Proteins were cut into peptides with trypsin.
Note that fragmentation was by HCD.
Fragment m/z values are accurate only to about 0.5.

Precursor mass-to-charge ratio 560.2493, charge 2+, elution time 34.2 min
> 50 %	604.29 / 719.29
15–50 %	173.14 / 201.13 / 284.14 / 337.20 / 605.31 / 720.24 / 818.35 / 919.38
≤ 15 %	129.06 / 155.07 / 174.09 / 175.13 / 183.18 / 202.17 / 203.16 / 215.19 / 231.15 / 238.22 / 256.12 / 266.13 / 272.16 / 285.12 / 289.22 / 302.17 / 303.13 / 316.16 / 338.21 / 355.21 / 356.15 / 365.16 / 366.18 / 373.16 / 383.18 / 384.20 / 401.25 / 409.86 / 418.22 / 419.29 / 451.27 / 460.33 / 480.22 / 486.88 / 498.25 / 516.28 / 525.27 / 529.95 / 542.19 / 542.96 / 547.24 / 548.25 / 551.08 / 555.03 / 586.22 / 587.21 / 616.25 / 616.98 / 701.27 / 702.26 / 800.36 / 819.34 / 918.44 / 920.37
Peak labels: 173.14 [a2], 175.13 [y1], 183.18 [b2-H2O], 201.13 [b2], 272.16 [y2-NH3], 284.14 [b3-H2O], 289.22 [y2], 302.17 [b3], 373.16 [a4], 383.18 [b4-H2O], 384.20 [b4-H2O M+1], 401.25 [b4], 409.86 [y7^2], 418.22 [y3], 419.29 [y3 M+1], 460.33 [y8^2], 498.25 [b5-H2O], 516.28 [b5], 547.24 [y4], 548.25 [y4 M+1], 587.21 [y5-NH3], 604.29 [y5], 605.31 [y5 M+1], 701.27 [y6-H2O], 719.29 [y6], 720.24 [y6 M+1], 818.35 [y7], 819.34 [y7 M+1], 919.38 [y8], 920.37 [y8 M+1]
Candidates:
* EATVN[+0.9840]GEENR, very strong
Chemical formula: C43H70N14O21
Calculated monoisotopic mass: 1118.4840 Da
Precursor mass error: +0.0 ppm
Bond coverage: 8 of 9
Precursor neutral mass: 1118.484 Da